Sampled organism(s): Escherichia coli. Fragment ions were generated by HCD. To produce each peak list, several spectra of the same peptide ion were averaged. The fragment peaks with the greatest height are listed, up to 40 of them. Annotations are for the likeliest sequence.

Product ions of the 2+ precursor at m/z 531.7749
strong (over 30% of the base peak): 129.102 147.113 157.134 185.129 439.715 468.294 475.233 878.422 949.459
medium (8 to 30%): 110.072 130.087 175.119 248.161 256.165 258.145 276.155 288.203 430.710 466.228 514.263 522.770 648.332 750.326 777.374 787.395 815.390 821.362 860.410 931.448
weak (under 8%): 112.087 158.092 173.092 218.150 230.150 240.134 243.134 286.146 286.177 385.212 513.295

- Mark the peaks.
  - 112.087: imm. R-NH3
- 129.102: y(1)-H2O
- 130.087: y(1)-NH3
- 147.113: y(1)
- 157.134: a(2)
- 173.092: int. AT
- 185.129: b(2)
- 230.150: y(2)-H2O
- 248.161: y(2)
- 286.146: int. RE
- 286.177: b(3)
- 430.710: y(7)-H2O²⁺
- 439.715: y(7)²⁺
- 466.228: y(8)-H2O²⁺
- 475.233: y(8)²⁺
- 522.770: parent-H2O²⁺
- 648.332: y(5)
- 777.374: y(6)
- 787.395: a(7)
- 815.390: b(7)
- 860.410: y(7)-H2O
- 878.422: y(7)
- 931.448: y(8)-H2O
- 949.459: y(8)

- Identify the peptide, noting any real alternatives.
  IATEDRETK - 99%

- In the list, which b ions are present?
  b2, b3 and b7.

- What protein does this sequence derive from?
  RNA-binding protein YhbY (yhbY, P0AGK4), residues 51 to 59.

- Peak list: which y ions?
  y1, y2, y5, y6, y7 and y8.

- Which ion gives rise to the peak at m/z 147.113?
  That's y(1) at m/z 147.113, in other words the last residue (K), charge 1+.